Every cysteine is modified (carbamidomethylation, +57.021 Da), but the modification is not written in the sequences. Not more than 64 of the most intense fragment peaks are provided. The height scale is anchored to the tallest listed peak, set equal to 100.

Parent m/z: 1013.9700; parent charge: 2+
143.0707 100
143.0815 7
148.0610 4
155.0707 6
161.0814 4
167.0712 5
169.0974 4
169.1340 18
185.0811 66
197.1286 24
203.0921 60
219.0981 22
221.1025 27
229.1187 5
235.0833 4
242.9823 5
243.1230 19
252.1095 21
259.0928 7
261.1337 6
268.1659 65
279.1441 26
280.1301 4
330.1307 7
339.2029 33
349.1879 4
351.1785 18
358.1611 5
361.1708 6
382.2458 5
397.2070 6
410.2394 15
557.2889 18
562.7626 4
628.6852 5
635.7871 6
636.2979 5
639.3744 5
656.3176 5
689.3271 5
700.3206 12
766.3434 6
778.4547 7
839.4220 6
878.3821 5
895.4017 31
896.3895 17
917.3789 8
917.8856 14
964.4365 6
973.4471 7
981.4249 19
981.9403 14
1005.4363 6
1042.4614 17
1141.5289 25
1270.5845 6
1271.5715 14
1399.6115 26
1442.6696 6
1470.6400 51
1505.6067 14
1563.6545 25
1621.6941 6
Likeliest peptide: NHVAGGTEQ(deam)FVEEAPVAAAE (high, 98%)
Mods: deamidation on Q9
Molecular formula: C87H131N23O33
Precursor error: -1.2 ppm
Intensity explained: 41%
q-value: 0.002
Order not shown by the fragments: N1-H2, A4-E8, P15-V16
Matched peaks: 148.0610 (y1); 219.0981 (y2); 361.1708 (y4); 557.2889 (y6); 252.1095 (b2); 351.1785 (b3); 766.3434 (b8); 895.4017 (b9); 1042.4614 (b10); 1141.5289 (b11); 1270.5845 (b12); 635.7871 (b12^2); 1399.6115 (b13); 700.3206 (b13^2); 1470.6400 (b14); 235.0833 (b2-NH3); 562.7626 (b11-NH3^2); 268.1659 (int. APV); 330.1307 (int. EEA); 339.2029 (int. APVA); 358.1611 (int. VEE); 397.2070 (int. EAPV); 410.2394 (int. PVAAA)

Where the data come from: The protease here was trypsin. These are HCD spectra acquired on Q Exactive HF.